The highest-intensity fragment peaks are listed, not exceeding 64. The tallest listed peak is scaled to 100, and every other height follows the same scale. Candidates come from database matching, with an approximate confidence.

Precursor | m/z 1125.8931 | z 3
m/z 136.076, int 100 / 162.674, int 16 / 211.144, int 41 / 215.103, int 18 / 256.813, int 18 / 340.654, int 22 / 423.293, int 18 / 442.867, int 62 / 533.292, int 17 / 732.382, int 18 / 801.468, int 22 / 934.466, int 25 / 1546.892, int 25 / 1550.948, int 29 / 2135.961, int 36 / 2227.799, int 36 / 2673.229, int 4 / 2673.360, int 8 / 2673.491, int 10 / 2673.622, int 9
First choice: VDYPLIVAGTNDTNLFYMIDSVMAAQGDTLK [60%]
Peak identities: y5 (533.29); y7 (732.38); y9 (934.47); b2 (215.10); Imm-Y (136.08)

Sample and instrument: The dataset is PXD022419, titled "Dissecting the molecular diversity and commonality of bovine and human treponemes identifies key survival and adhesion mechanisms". Experimental condition: material: cell pellet. Protease for the digest: trypsin. Measurements were performed with Q Exactive as the instrument.